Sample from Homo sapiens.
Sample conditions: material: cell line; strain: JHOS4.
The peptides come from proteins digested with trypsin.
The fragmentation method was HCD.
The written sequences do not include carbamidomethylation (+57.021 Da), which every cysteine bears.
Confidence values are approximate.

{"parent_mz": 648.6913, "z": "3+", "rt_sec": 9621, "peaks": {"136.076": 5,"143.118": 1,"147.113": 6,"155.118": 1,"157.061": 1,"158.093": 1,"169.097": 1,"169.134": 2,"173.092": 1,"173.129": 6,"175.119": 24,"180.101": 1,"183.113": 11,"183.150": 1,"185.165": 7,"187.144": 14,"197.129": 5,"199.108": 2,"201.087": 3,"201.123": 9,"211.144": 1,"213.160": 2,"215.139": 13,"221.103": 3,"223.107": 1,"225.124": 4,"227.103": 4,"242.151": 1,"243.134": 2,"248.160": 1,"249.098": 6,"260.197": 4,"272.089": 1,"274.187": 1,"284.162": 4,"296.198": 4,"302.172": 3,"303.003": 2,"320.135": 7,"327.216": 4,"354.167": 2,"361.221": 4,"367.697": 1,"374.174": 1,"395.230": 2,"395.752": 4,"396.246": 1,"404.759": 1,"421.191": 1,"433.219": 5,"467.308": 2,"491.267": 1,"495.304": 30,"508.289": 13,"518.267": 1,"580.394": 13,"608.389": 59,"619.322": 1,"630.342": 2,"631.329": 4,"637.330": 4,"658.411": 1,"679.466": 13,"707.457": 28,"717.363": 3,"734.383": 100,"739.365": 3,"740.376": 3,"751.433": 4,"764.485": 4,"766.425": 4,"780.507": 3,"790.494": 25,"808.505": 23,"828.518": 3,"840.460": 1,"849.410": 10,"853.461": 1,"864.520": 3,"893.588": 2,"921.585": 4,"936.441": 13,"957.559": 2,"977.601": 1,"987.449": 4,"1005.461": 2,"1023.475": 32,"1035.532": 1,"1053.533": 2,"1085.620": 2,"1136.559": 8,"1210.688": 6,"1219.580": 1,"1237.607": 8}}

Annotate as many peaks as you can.
ion	m/z
y1-NH3+	158.093
int(AP)	169.097
int(VT-CO)	173.129
y1+	175.119
int(VT-H2O)	183.113
int(LV-CO)	185.165
int(TL-CO)	187.144
int(TL-H2O)	197.129
int(PE-CO)	199.108
int(VT)	201.123
int(LV)	213.160
int(TL)	215.139
int(PE)	227.103
y2+	274.187
int(TLS-H2O)	284.162
int(TLS)	302.172
b3+	327.216
y3+	361.221
y6++	367.697
int(PEF)	374.174
b8-H2O++	395.752
b8-NH3++	396.246
b8++	404.759
a5+	467.308
y4-NH3+	491.267
b5+	495.304
y4+	508.289
a6+	580.394
b6+	608.389
y5-H2O+	619.322
y5+	637.330
a7+	679.466
b7+	707.457
y6-NH3+	717.363
y6+	734.383
a8+	780.507
b8-H2O+	790.494
b8+	808.505
y7+	849.410
a9+	893.588
b9+	921.585
y8+	936.441
y9-H2O+	1005.461
y9+	1023.475
y10+	1136.559
b12+	1210.688
y11+	1237.607

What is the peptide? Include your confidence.
RVAPALVTLSSDPEFSVR
Estimated probability: 0.99

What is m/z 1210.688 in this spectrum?
The peak at m/z 1210.688 comes from b12+, that is, the first 12 residues (RVAPALVTLSSD), charge 1+.

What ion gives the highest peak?
At m/z 734.383 the ion is y6+, which denotes the last 6 residues (PEFSVR), charge 1+.

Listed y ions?
y1, y2, y3, y4, y5, y6, y7, y8, y9, y10 and y11.